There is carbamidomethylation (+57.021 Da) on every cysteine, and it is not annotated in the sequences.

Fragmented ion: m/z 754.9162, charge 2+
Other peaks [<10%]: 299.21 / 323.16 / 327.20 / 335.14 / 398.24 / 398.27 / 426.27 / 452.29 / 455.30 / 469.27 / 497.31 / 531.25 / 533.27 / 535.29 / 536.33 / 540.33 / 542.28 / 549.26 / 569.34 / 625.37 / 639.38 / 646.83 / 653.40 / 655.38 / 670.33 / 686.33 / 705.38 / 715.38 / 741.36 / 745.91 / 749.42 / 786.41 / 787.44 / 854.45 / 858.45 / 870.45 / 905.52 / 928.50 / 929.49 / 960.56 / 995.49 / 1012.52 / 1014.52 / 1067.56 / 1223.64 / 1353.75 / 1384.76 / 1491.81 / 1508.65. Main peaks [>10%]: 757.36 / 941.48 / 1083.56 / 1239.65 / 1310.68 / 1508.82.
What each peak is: y3 +K[+86.0368]YH (533.27), y4 +H (670.33), y8 (1012.52), y9 +A (1083.56), y9 2+ (542.28), y11 +GV (1239.65), y12 +A (1310.68), y13 2+ +V (705.38), b4 (327.20), b5 +V (426.27), b6 +A (497.31), b13 (1353.75), y8-NH3 (995.49), y12-H2O 2+ (646.83), a4 (299.21), a5 (398.27), precursor-H2O 2+ (745.91), precursor (1508.82)
Candidates:
1. VVAGVATALGHK[+86.0368]YH (good, 85%)
2. other (speculative, 15%)
Molecular formula: C69H109N19O19
Backbone bonds with an ion: 9 of 13
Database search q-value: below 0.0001
From protein: Beta-globin (Hbbt1, A8DUP7)
Protein's organism: Mus musculus
Order taken from the database: T7-G10, K12-Y13

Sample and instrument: The sample under study is from Mus musculus. Recorded for this sample: material: kidney. Enzyme used for proteolysis: trypsin. Acquisition instrument: timsTOF Pro. Processing: isotope clusters collapsed and converted to charge 1; other peaks left as measured.